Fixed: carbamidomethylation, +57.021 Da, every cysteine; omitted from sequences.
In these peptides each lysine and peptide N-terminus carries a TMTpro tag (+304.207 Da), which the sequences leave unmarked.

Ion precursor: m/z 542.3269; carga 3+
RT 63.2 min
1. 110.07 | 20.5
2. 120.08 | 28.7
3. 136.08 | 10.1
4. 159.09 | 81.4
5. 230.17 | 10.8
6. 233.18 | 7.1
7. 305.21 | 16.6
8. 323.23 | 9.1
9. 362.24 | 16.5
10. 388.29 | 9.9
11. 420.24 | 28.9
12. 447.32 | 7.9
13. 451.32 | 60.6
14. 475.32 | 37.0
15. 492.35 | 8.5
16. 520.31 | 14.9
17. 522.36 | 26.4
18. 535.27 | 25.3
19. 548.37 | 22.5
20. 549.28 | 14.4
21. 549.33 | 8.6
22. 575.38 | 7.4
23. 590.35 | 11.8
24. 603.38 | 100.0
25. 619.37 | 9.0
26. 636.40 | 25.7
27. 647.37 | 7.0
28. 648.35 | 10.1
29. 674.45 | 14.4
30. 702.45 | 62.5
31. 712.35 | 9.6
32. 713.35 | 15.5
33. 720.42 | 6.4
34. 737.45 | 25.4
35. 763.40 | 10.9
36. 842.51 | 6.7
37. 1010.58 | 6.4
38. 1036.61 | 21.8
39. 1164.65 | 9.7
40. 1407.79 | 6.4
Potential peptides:
- GIQVWTNAK (firm, 99%)
PTMs: only the fixed ones | Elemental formula: C62[13C]14H123N15[15N]4O19 | Matched intensity: 60% | Bond coverage: 8 of 8 | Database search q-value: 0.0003 | Protein: Sorting nexin 4 (Snx4, E9PU13) | Taxon: Rattus norvegicus
Explained peaks: 159.09 [immonium W] | 305.21 [whole tag] | 362.24 [b(1)] | 447.32 [a(2)] | 451.32 [y(1)] | 475.32 [b(2)] | 522.36 [y(2)] | 575.38 [a(3)] | 603.38 [b(3)] | 619.37 [y(3)-NH3] | 636.40 [y(3)] | 674.45 [a(4)] | 702.45 [b(4)] | 720.42 [y(4)-NH3] | 737.45 [y(4)]

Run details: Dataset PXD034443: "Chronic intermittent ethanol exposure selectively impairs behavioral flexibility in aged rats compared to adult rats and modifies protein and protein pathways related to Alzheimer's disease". Sample: Rattus norvegicus. Young adult (8 weeks) and aged (70 weeks) rats received ethanol or water by gavage every other day ten times, then were tested for spatial memory and behavioral flexibility. Hippocampal proteomes and phosphoproteomes were compared between ethanol- and water-treated rats within each age group using TMTpro multiplexing, with one plex per age group fractionated into many runs. Sample conditions: material: hippocampus; time: aged (70 weeks old at start); tmt mix: ethanol gavage and water gavage rats; fraction: 18. Enzyme used for proteolysis: trypsin. Recorded on Q Exactive HF.